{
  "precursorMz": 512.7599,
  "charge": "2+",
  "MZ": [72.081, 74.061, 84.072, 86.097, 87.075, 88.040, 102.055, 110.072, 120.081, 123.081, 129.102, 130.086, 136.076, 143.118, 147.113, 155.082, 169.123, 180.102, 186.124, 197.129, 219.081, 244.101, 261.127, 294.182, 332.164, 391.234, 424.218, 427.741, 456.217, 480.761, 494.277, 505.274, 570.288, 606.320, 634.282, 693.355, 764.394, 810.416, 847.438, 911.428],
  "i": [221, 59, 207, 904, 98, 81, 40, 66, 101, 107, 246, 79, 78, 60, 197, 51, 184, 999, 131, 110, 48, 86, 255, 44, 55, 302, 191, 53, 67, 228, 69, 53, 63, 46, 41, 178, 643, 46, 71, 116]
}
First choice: LM[Oxidation]ASTNPFK, 0.99
Calculated monoisotopic mass: 1023.5059 Da | Precursor error: -0.7 ppm | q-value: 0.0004
Annotated peaks:
immonium T 74.061
immonium L/I 86.097
immonium F 120.081
y1-H2O 129.102
y1-NH3 130.086
y1 147.113
b2-CH4SO 197.129
M[Oxidation]A internal 219.081
b2 261.127
y2 294.182
b3 332.164
y3 391.234
y8-CH4SO^2+ 424.218
y8^2+ 456.217
p-CH4SO^2+ 480.761
y4 505.274
b6-CH4SO 570.288
y5 606.320
b6 634.282
y6 693.355
y7 764.394
y8 911.428

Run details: The specimen is from Xenopus laevis. The study asks how folate receptor 1 (FOLR1) acts during neural tube formation beyond its role in folate transport. FOLR1 was immunoprecipitated from lysates of neurulating Xenopus laevis embryos, and the co-precipitated proteins were identified by LC-MS/MS. Control immunoprecipitations used anti-GFP antibody or normal rabbit IgG. The peptides result from digestion with trypsin. Data acquired on Q Exactive.